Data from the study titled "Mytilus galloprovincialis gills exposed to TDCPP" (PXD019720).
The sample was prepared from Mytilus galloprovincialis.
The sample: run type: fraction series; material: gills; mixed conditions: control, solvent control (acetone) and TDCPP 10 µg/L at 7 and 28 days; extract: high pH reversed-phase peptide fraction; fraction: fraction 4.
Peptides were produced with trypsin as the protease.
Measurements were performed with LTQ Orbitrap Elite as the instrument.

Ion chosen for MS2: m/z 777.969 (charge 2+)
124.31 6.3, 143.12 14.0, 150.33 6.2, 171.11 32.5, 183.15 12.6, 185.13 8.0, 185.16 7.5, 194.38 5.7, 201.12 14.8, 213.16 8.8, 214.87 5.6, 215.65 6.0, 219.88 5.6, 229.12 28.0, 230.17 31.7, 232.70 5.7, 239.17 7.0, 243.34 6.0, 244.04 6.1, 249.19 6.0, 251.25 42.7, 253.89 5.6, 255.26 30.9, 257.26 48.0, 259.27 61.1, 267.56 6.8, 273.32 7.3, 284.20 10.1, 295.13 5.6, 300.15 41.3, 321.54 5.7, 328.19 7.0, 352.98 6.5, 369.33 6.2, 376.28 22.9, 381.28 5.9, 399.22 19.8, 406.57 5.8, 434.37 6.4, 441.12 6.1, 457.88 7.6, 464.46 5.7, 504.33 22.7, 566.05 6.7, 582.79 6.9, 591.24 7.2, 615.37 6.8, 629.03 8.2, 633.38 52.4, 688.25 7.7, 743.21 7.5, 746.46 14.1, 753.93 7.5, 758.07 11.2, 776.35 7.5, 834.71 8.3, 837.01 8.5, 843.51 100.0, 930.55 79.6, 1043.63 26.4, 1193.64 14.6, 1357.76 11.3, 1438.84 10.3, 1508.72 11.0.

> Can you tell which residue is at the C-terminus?
K = lysine.

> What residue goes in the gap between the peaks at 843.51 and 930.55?
The peaks are 87.04 apart, matching serine (S) with residue mass 87.03.

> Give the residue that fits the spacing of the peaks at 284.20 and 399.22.
Observed difference: 115.02. Matching residue: aspartate (D). Residue mass: 115.03.

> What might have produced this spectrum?
VALDLISPIEQK(+229.16) (prob. 99%)

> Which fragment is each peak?
y1 (376.28), y2 (504.33), y3 (633.38), y4 (746.46), y5 (843.51), y6 (930.55), y7 (1043.63), b2 (171.11), b3 (284.20), b4 (399.22), y3-H2O (615.37), y11-NH3 (1438.84), a2 (143.12), int AL (185.13), int IS (201.12), int LD (229.12), int ALD (300.15), cleaved tag (230.17)

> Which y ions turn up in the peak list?
y1, y2, y3, y4, y5, y6 and y7.

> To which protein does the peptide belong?
Rab GDP dissociation inhibitor (MGAL_10B006587, A0A8B6BG90), residues 367 to 378.

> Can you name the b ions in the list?
b2, b3 and b4.

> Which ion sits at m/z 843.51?
m/z 843.51 is assigned as y5, that is, the last 5 residues (PIEQK), charge 1+.